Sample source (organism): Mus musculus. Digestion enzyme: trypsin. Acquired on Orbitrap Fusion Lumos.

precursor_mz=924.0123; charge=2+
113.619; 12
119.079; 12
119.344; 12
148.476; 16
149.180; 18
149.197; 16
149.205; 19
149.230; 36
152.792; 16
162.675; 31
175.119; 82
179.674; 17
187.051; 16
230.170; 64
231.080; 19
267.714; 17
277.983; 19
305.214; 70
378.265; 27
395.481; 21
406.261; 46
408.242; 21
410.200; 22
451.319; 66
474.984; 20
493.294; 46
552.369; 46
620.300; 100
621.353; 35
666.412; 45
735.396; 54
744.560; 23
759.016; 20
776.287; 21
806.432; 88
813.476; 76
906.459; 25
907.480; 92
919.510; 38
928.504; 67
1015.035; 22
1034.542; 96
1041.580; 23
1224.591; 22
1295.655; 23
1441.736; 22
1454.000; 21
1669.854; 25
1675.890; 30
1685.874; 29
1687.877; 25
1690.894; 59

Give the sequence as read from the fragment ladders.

The precursor has m/z 924.0123 and charge 2+, which gives a neutral mass of 1846.010 Da.

y series, C-terminal residue first, counted from water plus a proton (19.018):
y1 451.319: +432.301 = K(+304.21)
y2 552.369: +101.050 = T
y3 666.412: +114.043 = N
y4 813.476: +147.064 = F
y5 928.504: +115.028 = D
y6 1041.580: +113.076 = L/I
MH+ minus the last y ion: 805.44 = an unresolved gap

b series (read from the N-terminus; start 1.007, a proton):
b1 406.261: +405.254 = T with the terminal +304.21
b2 493.294: +87.033 = S
b3 621.353: +128.059 = Q
b4 735.396: +114.043 = N
b5 806.432: +71.036 = A
b6 919.510: +113.078 = L/I
b7 1034.542: +115.032 = D
b9 1295.655: +261.113 = a gap consistent with F + N
Step from the final b ion to the whole peptide (MH+ - H2O): 533.35 = a gap consistent with K(+304.21) + T

Spectrum assigned to (tmtpro)-TSQNALDFNTK(tmtpro) (calc. 1846.008 Da). The steps do not tell L from I, so the letters chosen there are not shown by the ladders.

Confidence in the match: 99%
Fragment annotation: 451.319 (y1) | 552.369 (y2) | 666.412 (y3) | 813.476 (y4) | 928.504 (y5) | 1041.580 (y6) | 406.261 (b1) | 493.294 (b2) | 621.353 (b3) | 735.396 (b4) | 806.432 (b5) | 919.510 (b6) | 1034.542 (b7) | 1295.655 (b9) | 378.265 (a1) | 305.214 (whole tag)